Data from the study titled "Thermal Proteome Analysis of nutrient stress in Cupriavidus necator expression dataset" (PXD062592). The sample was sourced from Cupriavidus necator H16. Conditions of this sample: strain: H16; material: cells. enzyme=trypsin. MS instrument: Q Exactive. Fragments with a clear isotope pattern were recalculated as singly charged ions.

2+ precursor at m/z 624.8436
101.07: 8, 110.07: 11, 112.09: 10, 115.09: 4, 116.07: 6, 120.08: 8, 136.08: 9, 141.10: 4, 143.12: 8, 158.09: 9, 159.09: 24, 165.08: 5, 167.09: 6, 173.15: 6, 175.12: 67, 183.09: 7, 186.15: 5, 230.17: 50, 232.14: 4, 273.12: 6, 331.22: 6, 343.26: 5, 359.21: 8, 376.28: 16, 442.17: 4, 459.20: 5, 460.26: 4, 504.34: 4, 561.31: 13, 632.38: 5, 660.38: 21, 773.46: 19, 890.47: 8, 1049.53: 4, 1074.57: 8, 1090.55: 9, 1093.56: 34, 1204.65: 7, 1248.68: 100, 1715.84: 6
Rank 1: [TMT6plex]-ETTVLWDR, probability 99%
Modified residues: a TMT 6/10/11-plex tag on the N-terminus; Calculated monoisotopic mass: 1247.6713 Da; Precursor error: +1.1 ppm; Cleavages seen: 6 of 7; Protein match: Glycerol kinase (glpK, Q0K8S6); Protein's organism: Cupriavidus necator; Measured neutral mass: 1247.673 Da; Order not fixed by the main ion series: W6-D7
Explained peaks:
* 112.09 = imm(R-NH3)
* 158.09 = y1-NH3
* 159.09 = imm(W)
* 175.12 = y1
* 230.17 = whole tag
* 273.12 = y2-NH3
* 331.22 = a1
* 359.21 = b1
* 459.20 = y3-NH3
* 460.26 = b2
* 561.31 = b3
* 632.38 = a4
* 660.38 = b4
* 773.46 = b5
* 890.47 = y7
* 1074.57 = b7
* 1248.68 = precursor